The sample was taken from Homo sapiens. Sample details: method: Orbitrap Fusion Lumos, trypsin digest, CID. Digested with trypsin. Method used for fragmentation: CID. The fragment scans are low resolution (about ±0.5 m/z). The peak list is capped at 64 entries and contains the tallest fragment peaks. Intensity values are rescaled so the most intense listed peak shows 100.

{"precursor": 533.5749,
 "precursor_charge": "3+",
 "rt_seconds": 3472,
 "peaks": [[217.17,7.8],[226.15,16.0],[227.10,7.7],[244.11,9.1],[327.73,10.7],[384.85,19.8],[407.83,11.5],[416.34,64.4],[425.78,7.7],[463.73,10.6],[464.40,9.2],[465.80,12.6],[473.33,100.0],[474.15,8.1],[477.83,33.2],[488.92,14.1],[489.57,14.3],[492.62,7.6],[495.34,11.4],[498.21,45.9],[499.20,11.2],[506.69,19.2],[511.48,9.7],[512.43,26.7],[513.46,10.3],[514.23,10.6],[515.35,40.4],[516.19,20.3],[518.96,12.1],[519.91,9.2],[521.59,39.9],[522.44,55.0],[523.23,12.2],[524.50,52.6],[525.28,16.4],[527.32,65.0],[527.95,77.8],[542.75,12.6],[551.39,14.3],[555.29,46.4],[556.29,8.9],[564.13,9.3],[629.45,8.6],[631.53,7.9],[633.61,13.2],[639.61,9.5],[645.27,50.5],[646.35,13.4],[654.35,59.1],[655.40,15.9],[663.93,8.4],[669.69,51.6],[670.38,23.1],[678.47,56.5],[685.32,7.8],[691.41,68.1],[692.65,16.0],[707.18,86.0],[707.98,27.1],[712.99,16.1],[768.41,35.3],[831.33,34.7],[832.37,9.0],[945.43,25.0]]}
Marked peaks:
226.15	b2-H2O
244.11	b2
327.73	b6^2
384.85	b7^2
416.34	y5^2
473.33	y6^2
477.83	b8^2
498.21	y3
499.20	y3 iso1
527.95	precursor-H2O^3
551.39	b9^2
555.29	b5
556.29	b5 iso1
631.53	b10^2
645.27	y4
646.35	y4 iso1
654.35	b6
655.40	b6 iso1
678.47	y10^2
712.99	b11^2
768.41	b7
831.33	y5
832.37	y5 iso1
945.43	y6
Putative IDs:
#1 DKPDVVNWM(ox)C(cam)YR (confidence 99%)
Molecular formula: C69H103N19O21S2
Monoisotopic mass: 1597.7017 Da
Error: +0.7 ppm
Intensity explained: 47%
Protein: Phosphatidylcholine-sterol acyltransferase (LCAT, P04180)
Protein positions: 65-76
Taxon: Homo sapiens
Peptide ends: one end was not made by the enzyme